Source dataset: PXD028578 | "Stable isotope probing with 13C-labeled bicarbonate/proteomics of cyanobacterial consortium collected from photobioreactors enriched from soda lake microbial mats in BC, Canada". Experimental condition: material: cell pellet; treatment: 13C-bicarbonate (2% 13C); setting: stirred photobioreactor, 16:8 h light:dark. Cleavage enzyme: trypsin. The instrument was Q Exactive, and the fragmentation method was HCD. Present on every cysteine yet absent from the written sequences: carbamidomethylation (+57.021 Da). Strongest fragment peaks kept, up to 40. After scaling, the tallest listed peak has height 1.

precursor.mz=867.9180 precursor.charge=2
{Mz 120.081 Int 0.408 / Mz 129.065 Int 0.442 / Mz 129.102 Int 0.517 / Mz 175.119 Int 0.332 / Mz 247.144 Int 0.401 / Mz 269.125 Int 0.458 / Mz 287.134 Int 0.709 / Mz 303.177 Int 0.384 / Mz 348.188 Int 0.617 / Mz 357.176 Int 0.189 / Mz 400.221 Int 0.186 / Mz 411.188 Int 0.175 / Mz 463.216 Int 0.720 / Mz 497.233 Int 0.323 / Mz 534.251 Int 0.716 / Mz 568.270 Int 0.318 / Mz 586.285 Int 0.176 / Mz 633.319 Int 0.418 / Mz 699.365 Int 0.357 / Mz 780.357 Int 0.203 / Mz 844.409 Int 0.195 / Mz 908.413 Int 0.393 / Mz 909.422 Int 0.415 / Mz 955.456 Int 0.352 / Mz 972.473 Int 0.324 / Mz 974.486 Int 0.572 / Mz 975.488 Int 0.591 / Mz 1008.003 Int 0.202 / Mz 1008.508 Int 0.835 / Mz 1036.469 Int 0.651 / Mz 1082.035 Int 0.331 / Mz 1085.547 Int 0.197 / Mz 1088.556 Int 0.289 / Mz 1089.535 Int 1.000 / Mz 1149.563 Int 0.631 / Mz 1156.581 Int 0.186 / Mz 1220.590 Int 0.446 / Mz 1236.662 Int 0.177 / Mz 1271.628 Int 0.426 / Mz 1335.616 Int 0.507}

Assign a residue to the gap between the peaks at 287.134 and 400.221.
For a gap of 113.087, the match is leucine or isoleucine (L/I), with residue mass 113.084.

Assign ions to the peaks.
y3 (348.188), y4 (463.216), y5 (534.251), y6 (633.319), y7 (780.357), y8 (908.413), y9 (1036.469), y10 (1149.563), y11 (1220.590), y12 (1335.616), b3 (287.134), b4 (400.221), b6 (586.285), b7 (699.365), y1-H2O (129.102), y8-CH4SO (844.409), y9-CH4SO (972.473), y12-CH4SO (1271.628), b3-H2O (269.125), b5-H2O (497.233), b6-H2O (568.270), internal QLD (357.176), y8 iso1 (909.422)

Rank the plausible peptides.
{"ASQLDALQQM(ox)VADSNK": "99%"}

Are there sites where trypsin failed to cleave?
None present.

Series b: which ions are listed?
b3, b4, b6 and b7.